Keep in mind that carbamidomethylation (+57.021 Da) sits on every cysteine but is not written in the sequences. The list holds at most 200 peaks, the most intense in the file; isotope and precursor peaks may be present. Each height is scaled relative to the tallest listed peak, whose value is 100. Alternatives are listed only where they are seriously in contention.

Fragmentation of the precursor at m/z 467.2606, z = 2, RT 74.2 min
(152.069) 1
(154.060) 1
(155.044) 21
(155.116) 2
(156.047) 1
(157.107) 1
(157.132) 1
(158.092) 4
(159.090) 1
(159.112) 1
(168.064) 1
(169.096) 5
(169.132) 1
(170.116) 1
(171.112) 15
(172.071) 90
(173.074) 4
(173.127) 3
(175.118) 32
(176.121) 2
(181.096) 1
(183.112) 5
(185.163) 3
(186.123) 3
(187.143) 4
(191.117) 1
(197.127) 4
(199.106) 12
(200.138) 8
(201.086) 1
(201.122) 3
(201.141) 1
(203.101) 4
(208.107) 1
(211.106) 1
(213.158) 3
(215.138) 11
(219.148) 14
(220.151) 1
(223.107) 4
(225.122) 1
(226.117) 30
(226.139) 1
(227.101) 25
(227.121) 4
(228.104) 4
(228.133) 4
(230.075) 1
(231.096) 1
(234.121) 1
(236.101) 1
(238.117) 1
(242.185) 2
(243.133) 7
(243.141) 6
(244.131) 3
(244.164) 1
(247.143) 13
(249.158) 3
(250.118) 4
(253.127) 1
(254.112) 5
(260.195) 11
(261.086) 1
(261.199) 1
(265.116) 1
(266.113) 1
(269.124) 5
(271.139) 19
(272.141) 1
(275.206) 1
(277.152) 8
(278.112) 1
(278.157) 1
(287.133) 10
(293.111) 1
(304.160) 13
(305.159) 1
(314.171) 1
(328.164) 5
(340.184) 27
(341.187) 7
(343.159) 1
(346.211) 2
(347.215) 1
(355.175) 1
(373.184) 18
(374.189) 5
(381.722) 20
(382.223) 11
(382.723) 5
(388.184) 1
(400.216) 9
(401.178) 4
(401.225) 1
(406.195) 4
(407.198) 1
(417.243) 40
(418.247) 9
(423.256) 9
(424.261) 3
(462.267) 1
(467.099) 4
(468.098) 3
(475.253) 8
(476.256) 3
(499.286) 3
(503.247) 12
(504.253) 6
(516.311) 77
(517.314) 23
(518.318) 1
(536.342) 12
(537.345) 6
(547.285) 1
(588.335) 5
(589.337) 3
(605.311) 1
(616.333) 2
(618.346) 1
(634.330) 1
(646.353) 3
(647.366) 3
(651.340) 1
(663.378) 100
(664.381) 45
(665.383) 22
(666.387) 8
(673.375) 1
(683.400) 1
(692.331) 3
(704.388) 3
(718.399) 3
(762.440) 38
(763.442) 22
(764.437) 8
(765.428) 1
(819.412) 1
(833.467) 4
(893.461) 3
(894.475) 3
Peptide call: GNVFVLER, 99%
PTMs: none
Formula: C42H68N12O12
Calculated monoisotopic mass: 932.5080 Da
Mass error: -1.4 ppm
Intensity explained: 61%
Cleavages seen: 6 of 7
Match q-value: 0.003
Observed mass: 932.507 Da
Ions assigned: 154.060 (b2-18) | 155.044 (b2-17) | 156.047 (b2-17 iso1) | 157.107 (y1-18) | 158.092 (y1-17) | 172.071 (b2) | 173.074 (b2 iso1) | 175.118 (y1) | 176.121 (y1 iso1) | 185.163 (int(VL-28)) | 213.158 (int(VL)) | 215.138 (int(LE-28)) | 219.148 (int(VF-28)) | 220.151 (int(VF-28) iso1) | 225.122 (int(LE-18)) | 243.133 (int(LE)) | 243.141 (a3) | 247.143 (int(VF)) | 253.127 (b3-18) | 254.112 (b3-17) | 271.139 (b3) | 272.141 (b3 iso1) | 287.133 (y2-17) | 304.160 (y2) | 346.211 (int(VFV)) | 400.216 (y3-17) | 401.178 (b4-17) | 417.243 (y3) | 418.247 (y3 iso1) | 499.286 (y4-17) | 516.311 (y4) | 517.314 (y4 iso1) | 518.318 (y4 iso2) | 646.353 (y5-17) | 663.378 (y5) | 664.381 (y5 iso1) | 665.383 (y5 iso2) | 666.387 (y5 iso3) | 762.440 (y6) | 763.442 (y6 iso1)

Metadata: enzyme=trypsin. Instrument of acquisition: Q Exactive.